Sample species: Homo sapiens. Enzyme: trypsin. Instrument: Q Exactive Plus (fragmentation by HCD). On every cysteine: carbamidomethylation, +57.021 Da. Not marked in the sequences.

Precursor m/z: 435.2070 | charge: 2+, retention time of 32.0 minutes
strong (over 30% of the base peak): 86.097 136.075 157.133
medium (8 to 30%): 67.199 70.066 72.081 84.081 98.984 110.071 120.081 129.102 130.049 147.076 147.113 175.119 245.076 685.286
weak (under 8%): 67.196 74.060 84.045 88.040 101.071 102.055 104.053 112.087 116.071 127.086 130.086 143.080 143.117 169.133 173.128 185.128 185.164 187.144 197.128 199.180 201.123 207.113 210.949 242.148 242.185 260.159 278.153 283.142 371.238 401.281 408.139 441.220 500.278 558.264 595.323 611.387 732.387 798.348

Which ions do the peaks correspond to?
147.113: y1 +K, 278.153: y2 +M, 441.220: y3 +Y, 685.286: y5 +DE, 185.128: b2 +AI, 129.102: y1-H2O, 130.086: y1-NH3, 157.133: a2, 245.076: int. DE, 408.139: int. DEY, 84.045: E-H2O immonium, 84.081: K-NH3 immonium, 86.097: L/I immonium, 88.040: D immonium, 102.055: E immonium, 104.053: M immonium, 136.075: Y immonium

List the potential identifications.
{"AIDEYMK": "85%"}